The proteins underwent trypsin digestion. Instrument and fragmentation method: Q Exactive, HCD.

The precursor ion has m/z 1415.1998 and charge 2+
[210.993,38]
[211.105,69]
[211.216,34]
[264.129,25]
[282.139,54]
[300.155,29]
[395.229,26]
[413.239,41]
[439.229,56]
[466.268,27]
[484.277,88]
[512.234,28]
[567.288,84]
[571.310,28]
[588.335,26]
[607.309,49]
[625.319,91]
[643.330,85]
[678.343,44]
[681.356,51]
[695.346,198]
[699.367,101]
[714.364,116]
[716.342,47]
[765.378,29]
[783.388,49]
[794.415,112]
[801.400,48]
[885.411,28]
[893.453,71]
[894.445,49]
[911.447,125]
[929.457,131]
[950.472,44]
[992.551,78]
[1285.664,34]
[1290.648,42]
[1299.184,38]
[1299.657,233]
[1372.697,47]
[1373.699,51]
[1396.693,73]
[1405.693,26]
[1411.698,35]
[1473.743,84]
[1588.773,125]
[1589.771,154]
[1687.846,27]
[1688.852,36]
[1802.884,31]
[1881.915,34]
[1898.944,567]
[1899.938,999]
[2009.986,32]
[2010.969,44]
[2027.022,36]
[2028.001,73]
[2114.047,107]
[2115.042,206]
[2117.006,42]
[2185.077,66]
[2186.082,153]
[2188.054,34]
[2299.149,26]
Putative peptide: TEPTTLASQPNVDTSH(ox)AAVVVQQTYR
Certainty: long shot, 20%
Other candidates: TEPTTLASQP(ox)NVDTSHAAVVVQQTYR - long shot, 15%
Precursor neutral mass: 2828.385 Da
Marked peaks (best match): y5 at 695.346; b9 at 929.457; b9-18 at 911.447; b7 at 714.364; y6 at 794.415; b6-18 at 625.319; internal PTTLA at 484.277; b6 at 643.330; y4 at 567.288; y8 at 992.551; y16-18^2 at 893.453; y3 at 439.229; b8-18 at 783.388; b8 at 801.400; internal PTTL at 413.239; a3 at 300.155; internal PTTLAS at 571.310; b5-18 at 512.234